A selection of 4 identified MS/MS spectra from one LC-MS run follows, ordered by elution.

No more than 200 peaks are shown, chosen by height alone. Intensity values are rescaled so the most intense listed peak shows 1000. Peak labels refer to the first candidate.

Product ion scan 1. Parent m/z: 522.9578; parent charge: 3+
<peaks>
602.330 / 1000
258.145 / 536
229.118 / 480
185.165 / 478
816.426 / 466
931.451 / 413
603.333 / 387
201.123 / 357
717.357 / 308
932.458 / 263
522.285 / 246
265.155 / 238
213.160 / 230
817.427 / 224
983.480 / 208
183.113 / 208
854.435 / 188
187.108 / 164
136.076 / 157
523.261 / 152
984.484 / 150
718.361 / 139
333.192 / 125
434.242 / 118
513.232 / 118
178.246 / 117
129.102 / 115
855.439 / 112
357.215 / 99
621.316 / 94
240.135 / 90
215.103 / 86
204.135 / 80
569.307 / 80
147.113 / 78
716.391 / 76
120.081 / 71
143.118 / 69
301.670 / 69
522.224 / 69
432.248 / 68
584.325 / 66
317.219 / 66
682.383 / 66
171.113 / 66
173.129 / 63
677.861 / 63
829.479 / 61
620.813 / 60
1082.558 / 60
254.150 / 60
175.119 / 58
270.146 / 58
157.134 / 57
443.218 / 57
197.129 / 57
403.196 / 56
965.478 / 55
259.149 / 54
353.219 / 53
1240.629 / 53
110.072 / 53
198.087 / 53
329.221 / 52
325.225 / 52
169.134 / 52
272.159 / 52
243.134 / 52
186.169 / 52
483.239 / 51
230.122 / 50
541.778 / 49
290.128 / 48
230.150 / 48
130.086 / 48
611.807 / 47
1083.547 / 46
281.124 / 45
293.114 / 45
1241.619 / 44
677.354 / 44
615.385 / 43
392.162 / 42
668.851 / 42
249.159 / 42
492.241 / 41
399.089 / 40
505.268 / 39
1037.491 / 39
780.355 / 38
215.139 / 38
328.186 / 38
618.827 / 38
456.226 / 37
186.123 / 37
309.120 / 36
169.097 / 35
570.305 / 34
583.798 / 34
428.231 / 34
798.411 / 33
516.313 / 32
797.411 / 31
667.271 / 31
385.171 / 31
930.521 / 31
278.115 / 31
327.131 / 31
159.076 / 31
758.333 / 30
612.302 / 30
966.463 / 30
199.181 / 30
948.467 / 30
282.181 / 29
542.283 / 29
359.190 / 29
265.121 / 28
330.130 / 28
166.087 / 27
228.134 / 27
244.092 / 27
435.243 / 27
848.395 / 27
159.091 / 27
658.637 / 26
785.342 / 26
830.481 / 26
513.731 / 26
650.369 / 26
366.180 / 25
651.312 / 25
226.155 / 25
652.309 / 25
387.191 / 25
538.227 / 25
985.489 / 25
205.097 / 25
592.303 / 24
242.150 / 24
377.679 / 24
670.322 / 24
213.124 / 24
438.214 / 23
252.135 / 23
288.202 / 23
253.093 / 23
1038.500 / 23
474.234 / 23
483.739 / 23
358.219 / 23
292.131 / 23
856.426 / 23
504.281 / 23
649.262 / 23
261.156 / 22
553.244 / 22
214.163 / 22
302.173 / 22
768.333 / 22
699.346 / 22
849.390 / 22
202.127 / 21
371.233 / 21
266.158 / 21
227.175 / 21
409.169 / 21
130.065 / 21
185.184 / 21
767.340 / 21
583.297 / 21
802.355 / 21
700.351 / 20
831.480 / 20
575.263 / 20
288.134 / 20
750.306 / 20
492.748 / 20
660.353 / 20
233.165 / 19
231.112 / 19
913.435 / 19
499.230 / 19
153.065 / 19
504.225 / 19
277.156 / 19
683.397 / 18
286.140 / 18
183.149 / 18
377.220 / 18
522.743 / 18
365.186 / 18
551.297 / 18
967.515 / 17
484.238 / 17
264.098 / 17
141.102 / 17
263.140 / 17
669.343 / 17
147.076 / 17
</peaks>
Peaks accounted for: immonium H = 110.072 | y1-H2O = 129.102 | y1-NH3 = 130.086 | y1 = 147.113 | a2 = 185.165 | y2-H2O = 186.123 | a2 isotope = 186.169 | y2-NH3 = 187.108 | y2 = 204.135 | b2 = 213.160 | b2 isotope = 214.163 | int(GTV-H2O) = 240.135 | int(IGT-H2O) = 254.150 | int(GTV) = 258.145 | int(GTV) isotope = 259.149 | int(IGT) = 272.159 | int(VEG) = 286.140 | y3 = 317.219 | int(DIH) = 366.180 | int(GTVE) = 387.191 | y4 = 432.248 | y9-H2O^2 = 483.239 | y9-H2O^2 isotope = 483.739 | y9-H2O^2 2nd isotope = 484.238 | y9^2 = 492.241 | y10^2 = 541.778 | y10^2 isotope = 542.283 | y5-H2O = 551.297 | y5 = 569.307 | y5 isotope = 570.305 | y11-H2O^2 = 583.297 | y11-H2O^2 isotope = 583.798 | y11^2 = 592.303 | y12-H2O^2 = 611.807 | y12^2 = 620.813 | y12^2 isotope = 621.316 | y13-NH3^2 = 668.851 | y13^2 = 677.354 | y13^2 isotope = 677.861 | y6 = 682.383 | y7 = 797.411 | y7 isotope = 798.411 | y8 = 854.435 | y8 isotope = 855.439 | y9-H2O = 965.478 | y9-NH3 = 966.463 | y9 = 983.480 | y9 isotope = 984.484 | y9 2nd isotope = 985.489 | y10 = 1082.558 | y12 = 1240.629
First choice: IVIGTVEGDIHDIGK via the M+1 peak
Reliability: 99%

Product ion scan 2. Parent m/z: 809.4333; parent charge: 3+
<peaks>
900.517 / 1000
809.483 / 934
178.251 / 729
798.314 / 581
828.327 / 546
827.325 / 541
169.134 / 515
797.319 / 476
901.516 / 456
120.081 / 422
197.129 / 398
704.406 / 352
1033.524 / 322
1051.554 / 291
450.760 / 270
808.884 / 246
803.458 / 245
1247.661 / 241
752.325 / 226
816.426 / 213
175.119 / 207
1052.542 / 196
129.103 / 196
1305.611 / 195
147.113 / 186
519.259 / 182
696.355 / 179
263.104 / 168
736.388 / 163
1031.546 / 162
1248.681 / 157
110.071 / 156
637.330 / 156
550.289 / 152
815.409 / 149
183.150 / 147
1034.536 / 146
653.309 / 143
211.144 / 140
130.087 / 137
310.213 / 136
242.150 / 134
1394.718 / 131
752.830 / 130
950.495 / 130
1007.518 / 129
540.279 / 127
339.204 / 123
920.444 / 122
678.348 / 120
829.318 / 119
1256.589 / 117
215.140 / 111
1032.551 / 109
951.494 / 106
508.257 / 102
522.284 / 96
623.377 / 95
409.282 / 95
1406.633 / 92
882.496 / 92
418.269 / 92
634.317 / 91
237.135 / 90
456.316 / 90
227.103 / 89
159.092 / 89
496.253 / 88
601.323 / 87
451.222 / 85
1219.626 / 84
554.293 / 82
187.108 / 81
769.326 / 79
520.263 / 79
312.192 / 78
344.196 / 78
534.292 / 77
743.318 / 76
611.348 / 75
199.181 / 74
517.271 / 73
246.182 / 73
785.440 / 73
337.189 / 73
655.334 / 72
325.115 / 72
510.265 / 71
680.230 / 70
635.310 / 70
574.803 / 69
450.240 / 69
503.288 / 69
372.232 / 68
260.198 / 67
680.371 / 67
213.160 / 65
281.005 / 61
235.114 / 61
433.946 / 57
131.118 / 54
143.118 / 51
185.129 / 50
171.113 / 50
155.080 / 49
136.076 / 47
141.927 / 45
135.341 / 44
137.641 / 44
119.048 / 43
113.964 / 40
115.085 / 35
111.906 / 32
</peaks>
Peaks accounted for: immonium H = 110.071 | immonium F = 120.081 | y1-H2O = 129.103 | y1-NH3 = 130.087 | y1 = 147.113 | b2-H2O = 197.129 | b2 = 215.140 | y2 = 246.182 | int(PVF) = 344.196 | y4 = 418.269 | y9^2 = 450.760 | b10-H2O^2 = 517.271 | b5 = 550.289 | int(PVGTQA) = 554.293 | b11^2 = 574.803 | y7 = 704.406 | y8-H2O = 785.440 | y8 = 803.458 | y9-H2O = 882.496 | y9 = 900.517 | y9 isotope = 901.516 | b9 = 950.495 | b9 isotope = 951.494 | y10 = 1031.546 | y10 isotope = 1032.551 | b10-H2O = 1033.524 | b10-H2O isotope = 1034.536 | b10 = 1051.554 | b12 = 1247.661 | b13 = 1394.718
First choice: LTTPHGTIETPVFMPVGTQATVK via the M+1 peak
Reliability: 99%

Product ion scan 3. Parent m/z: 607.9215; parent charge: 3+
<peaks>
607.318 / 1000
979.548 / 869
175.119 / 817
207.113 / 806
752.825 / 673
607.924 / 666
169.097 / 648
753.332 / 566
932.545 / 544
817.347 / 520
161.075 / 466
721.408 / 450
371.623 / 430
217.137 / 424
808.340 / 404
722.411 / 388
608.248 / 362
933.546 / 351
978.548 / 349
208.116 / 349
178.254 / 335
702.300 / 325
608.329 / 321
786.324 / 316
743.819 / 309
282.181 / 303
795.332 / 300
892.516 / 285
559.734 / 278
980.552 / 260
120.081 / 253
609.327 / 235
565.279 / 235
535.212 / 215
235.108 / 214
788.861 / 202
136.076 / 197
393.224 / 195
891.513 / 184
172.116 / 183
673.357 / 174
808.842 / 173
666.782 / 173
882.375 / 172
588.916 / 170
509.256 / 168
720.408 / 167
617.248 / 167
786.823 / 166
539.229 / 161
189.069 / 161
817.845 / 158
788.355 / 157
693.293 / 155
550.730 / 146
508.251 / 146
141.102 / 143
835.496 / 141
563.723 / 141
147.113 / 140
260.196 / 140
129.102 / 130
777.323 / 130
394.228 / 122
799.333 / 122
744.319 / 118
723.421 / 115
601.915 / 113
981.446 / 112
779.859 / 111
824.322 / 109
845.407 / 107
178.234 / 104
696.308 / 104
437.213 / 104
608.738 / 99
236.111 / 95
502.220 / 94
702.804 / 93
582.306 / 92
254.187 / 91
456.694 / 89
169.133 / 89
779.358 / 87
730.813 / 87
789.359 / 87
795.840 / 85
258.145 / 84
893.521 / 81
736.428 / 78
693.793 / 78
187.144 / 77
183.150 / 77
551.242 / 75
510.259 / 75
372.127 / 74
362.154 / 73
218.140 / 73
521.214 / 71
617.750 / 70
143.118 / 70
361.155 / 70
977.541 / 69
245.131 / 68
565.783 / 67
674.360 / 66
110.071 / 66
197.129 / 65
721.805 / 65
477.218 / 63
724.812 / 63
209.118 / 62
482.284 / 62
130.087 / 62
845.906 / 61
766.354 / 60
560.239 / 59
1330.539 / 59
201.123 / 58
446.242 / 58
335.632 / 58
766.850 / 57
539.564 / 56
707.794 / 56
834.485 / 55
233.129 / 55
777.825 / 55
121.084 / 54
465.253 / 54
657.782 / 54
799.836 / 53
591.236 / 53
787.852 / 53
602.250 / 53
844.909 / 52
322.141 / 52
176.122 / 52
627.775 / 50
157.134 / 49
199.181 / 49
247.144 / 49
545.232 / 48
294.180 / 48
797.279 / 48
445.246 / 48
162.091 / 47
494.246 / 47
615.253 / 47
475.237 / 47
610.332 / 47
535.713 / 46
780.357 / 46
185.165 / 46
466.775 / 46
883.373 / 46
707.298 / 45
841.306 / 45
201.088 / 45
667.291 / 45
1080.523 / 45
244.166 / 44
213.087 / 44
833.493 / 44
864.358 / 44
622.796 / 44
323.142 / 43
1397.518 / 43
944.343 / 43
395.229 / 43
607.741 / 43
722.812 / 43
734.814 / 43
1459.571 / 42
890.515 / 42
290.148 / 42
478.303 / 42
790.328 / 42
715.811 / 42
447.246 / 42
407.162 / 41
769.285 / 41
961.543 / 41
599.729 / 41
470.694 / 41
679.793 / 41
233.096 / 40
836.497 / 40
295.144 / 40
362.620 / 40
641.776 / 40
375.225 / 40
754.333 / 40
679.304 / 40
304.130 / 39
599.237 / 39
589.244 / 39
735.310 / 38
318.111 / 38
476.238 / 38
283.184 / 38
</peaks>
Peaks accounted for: immonium F = 120.081 | immonium F isotope = 121.084 | a2 = 161.075 | y1 = 175.119 | y1 isotope = 176.122 | b2 = 189.069 | y2 = 290.148 | b3 = 318.111 | y3 = 437.213 | y13^3 = 502.220 | y14^3 = 545.232 | y15^3 = 588.916 | parent-H2O^3 = 601.915 | parent-H2O^3 isotope = 602.250 | parent^3 = 607.924 | y10^2 = 617.248 | y10^2 isotope = 617.750 | y11-H2O^2 = 657.782 | y11^2 = 666.782 | y12-H2O^2 = 693.293 | y12-H2O^2 isotope = 693.793 | y5 = 696.308 | y12^2 = 702.300 | y12^2 isotope = 702.804 | y13-H2O^2 = 743.819 | y13-H2O^2 isotope = 744.319 | y13^2 = 752.825 | y13^2 isotope = 753.332 | y14-H2O^2 = 808.340 | y14-H2O^2 isotope = 808.842 | y14^2 = 817.347 | y14^2 isotope = 817.845 | b8 = 841.306 | y7 = 882.375 | y7 isotope = 883.373 | y8 = 981.446 | y9 = 1080.523
First choice: GMETAVDVVEGMQFDR and a calcium ion in place of two protons (+37.947 Da), position not fixed by the fragments
Reliability: 90%

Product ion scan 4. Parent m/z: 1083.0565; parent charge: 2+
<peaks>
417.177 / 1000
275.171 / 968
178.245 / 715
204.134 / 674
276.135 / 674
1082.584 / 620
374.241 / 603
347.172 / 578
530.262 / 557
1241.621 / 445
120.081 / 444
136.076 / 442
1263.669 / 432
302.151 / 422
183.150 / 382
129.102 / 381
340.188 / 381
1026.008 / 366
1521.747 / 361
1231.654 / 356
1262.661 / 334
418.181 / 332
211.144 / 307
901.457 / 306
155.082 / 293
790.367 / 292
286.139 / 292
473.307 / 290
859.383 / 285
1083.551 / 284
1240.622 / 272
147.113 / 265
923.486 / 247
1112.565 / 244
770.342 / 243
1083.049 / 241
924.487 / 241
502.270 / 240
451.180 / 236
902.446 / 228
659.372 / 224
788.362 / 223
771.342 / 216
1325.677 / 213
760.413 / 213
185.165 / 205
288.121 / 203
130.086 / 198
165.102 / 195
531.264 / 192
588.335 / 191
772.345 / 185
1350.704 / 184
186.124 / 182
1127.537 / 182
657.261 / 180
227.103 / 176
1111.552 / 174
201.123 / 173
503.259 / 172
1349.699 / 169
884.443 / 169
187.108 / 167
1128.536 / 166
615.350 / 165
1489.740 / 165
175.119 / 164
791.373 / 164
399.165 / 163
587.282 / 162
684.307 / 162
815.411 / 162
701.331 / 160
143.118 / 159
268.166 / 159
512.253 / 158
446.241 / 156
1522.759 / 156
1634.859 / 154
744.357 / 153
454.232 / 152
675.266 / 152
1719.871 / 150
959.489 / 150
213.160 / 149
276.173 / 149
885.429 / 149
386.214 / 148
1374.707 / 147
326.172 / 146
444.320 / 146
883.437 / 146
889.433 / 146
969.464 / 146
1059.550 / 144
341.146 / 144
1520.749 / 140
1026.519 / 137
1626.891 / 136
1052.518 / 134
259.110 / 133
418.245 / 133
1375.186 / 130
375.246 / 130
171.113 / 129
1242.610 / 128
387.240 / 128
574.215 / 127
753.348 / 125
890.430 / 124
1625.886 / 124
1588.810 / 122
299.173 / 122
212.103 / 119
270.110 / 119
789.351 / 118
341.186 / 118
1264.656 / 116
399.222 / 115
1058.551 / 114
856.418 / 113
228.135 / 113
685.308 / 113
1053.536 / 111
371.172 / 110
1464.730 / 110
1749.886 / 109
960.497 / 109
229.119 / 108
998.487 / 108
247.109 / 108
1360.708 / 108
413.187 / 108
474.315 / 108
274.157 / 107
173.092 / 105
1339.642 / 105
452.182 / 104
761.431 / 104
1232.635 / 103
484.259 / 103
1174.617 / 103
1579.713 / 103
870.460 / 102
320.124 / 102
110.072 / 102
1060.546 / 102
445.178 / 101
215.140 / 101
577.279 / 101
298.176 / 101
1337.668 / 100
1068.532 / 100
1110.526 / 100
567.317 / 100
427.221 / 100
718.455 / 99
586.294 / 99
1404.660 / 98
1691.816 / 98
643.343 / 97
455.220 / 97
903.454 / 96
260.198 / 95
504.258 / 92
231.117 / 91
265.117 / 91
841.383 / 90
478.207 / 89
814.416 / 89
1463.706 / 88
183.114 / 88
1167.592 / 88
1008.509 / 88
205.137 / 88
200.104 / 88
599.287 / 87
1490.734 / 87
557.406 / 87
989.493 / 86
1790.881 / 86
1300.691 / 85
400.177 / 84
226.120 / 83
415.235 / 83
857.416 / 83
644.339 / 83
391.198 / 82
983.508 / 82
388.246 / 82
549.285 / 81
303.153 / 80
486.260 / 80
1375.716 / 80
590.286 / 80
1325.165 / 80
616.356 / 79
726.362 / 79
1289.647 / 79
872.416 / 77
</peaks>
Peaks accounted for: immonium F = 120.081 | y1-H2O = 129.102 | y1-NH3 = 130.086 | immonium Y = 136.076 | y1 = 147.113 | a2 = 183.150 | y2-H2O = 186.124 | y2-NH3 = 187.108 | y2 = 204.134 | y2 isotope = 205.137 | b2 = 211.144 | int(VAG) = 228.135 | b3 = 268.166 | int(TAD-H2O) = 270.110 | y3 = 275.171 | y3 isotope = 276.173 | int(DLG) = 286.139 | int(TAD) = 288.121 | int(SPL) = 298.176 | int(PGF) = 302.151 | int(PGF) isotope = 303.153 | int(GFD) = 320.124 | int(PLE) = 340.188 | y4 = 374.241 | y4 isotope = 375.246 | a4 = 387.240 | b4 = 415.235 | int(PGFD) = 417.177 | int(PGFD) isotope = 418.181 | int(SPLE) = 427.221 | int(YTAD) = 451.180 | int(YTAD) isotope = 452.182 | y5 = 473.307 | y5 isotope = 474.315 | a5 = 502.270 | b5-H2O = 512.253 | b5 = 530.262 | b5 isotope = 531.264 | int(PGFDLG) = 587.282 | y6 = 588.335 | a6 = 615.350 | a6 isotope = 616.356 | b6 = 643.343 | y7 = 659.372 | y8 = 760.413 | b8 = 814.416 | b9-H2O = 883.437 | b9-H2O isotope = 884.443 | y9 = 923.486 | y9 isotope = 924.487 | b10 = 998.487 | y10 = 1052.518 | b12 = 1240.622 | b12 isotope = 1241.621 | y12 = 1262.661 | y12 isotope = 1263.669 | y13 = 1349.699 | y13 isotope = 1350.704 | y15 = 1520.749 | y15 isotope = 1521.747 | y15 2nd isotope = 1522.759
First choice: IPGFDLGNSPLEYTADVVAGK via the M+2 peak
Reliability: 98%

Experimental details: Sampled organism(s): Moorella thermoacetica ATCC 39073. Conditions of this sample: strain: ATCC 39073. Digestion was done with trypsin. Fragmentation by HCD; spectra measured on Orbitrap Fusion Lumos.